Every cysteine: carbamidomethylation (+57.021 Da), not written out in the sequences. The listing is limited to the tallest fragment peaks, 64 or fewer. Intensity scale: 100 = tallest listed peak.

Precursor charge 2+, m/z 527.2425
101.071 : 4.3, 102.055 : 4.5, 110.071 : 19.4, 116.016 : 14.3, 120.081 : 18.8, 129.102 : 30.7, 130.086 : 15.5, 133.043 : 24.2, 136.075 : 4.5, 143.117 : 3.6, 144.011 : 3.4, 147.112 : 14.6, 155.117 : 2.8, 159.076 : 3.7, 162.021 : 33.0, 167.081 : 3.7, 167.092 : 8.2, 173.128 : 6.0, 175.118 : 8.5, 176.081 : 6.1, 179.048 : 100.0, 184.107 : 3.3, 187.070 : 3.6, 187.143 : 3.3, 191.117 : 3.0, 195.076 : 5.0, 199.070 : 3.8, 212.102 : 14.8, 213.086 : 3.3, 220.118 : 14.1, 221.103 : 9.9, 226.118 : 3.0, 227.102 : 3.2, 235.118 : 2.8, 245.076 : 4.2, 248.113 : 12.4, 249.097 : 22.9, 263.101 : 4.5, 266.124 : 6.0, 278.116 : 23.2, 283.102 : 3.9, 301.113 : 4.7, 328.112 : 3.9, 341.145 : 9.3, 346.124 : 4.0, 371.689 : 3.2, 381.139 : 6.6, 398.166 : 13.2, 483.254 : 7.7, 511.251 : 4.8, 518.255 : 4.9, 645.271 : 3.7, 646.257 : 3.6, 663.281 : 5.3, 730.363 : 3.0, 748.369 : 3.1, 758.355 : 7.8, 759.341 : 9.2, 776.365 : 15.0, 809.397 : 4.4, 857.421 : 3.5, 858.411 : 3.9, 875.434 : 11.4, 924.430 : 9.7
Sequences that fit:
1. QHPNEGIVC (99%)
Formula: C43H68N14O15S | Calculated mass: 1052.4709 Da | Error: -0.5 ppm | Explained intensity: 56% | Cleavages seen: 4 of 8 | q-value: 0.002 | Measured neutral mass: 1052.470 Da | Cleavage: one end was not made by the enzyme
Annotation: 179.048 y1 | 278.116 y2 | 266.124 b2 | 663.281 b6 | 776.365 b7 | 875.434 b8 | 248.113 b2-H2O | 249.097 b2-NH3 | 645.271 b6-H2O | 646.257 b6-NH3 | 758.355 b7-H2O | 759.341 b7-NH3 | 857.421 b8-H2O | 858.411 b8-NH3 | 101.071 a1 | 748.369 a7 | 159.076 internal EG-CO | 184.107 internal PN-CO | 187.070 internal EG | 212.102 internal PN | 235.118 internal HP | 283.102 internal NEG-H2O | 301.113 internal NEG | 341.145 internal PNE | 398.166 internal PNEG | 511.251 internal PNEGI | 102.055 imm(E) | 110.071 imm(H) | 133.043 imm(C(cam))

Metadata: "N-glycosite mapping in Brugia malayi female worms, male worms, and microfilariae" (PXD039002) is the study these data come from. The sample analysed here came from Brugia malayi. Recorded for this sample: material: microfilariae; time: microfilariae; treatment: PNGase F deglycosylation in 18O water; extract: total tryptic peptides (no enrichment). Protein digestion was performed with trypsin. Fragmentation: HCD; instrument: Q Exactive.